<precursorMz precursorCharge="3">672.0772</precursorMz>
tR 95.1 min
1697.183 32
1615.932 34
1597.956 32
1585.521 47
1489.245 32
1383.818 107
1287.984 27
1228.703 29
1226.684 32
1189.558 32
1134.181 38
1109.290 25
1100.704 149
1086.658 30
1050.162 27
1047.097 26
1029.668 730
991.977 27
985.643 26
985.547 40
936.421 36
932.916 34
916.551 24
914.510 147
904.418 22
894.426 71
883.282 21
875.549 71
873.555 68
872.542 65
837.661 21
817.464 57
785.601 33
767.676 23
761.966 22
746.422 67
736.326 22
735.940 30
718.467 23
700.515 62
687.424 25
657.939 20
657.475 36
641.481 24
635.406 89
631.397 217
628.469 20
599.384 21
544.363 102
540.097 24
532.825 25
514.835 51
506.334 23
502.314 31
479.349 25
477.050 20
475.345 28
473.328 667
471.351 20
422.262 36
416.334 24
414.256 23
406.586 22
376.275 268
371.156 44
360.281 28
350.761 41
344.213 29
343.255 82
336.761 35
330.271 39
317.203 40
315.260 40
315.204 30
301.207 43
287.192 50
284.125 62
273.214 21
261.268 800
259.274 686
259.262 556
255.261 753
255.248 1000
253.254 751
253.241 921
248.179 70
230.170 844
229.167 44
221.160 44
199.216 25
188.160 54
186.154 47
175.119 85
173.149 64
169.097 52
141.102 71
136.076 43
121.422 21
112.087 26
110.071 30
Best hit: [TMT6plex]-LK[TMT6plex]ITDAPADSAPK[TMT6plex], 99%
Molecular formula: C82[13C]12H159N18[15N]3O26
Calculated monoisotopic mass: 2013.2079 Da
Precursor mass error: +0.9 ppm
Explained intensity: 33%
Bonds covered: 10 of 12
Organism: Mytilus galloprovincialis
Fragment assignments:
376.275,y1
473.328,y2
544.363,y3
631.397,y4
746.422,y5
817.464,y6
914.510,y7
985.547,y8
343.255,b1
700.515,b2
350.761,b2++
1029.668,b5
1100.704,b6
599.384,b7++
1383.818,b9
735.940,b10++
506.334,b5-H2O++
315.260,a1
785.601,a3
284.125,internal DAP
371.156,internal PADS
687.424,internal K[TMT6plex]ITD
230.170,intact tag

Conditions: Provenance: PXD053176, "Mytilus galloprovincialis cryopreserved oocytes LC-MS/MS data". organism=Mytilus galloprovincialis. Sample details: material: oocytes; multiplexed conditions: seawater control, DMSO 1.5 M, ethylene glycol 1.5 M, each cryoprotectant with flash freezing or monitored slow freezing; fraction: 6. enzyme=trypsin. Data were collected on LTQ Orbitrap Elite.